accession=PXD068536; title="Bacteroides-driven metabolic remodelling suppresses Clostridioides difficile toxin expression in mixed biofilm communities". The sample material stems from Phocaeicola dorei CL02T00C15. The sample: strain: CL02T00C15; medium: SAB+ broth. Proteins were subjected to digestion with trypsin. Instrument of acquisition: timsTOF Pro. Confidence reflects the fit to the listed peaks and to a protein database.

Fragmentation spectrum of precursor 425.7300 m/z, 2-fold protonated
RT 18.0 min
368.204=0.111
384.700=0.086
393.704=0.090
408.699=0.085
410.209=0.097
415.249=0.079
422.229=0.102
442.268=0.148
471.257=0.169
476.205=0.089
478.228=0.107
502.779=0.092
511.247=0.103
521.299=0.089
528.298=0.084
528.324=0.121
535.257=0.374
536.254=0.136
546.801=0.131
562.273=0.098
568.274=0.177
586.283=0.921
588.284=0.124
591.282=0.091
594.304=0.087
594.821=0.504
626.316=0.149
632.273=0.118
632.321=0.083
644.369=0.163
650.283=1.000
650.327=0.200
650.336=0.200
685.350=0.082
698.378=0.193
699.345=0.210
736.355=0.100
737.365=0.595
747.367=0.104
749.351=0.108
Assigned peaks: y4 422.229, y5 +V 521.299, y6 +E 650.336, y7 +S 737.365, y6-H2O 632.321
Best match: LSEVSTSK (90%)
Mods: none; Molecular formula: C35H63N9O15; Calculated mass: 849.4444 Da; Mass error: +1.3 ppm; Matched intensity: 14%; Cleavages seen: 4 of 7; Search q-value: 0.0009; Precursor neutral mass: 849.445 Da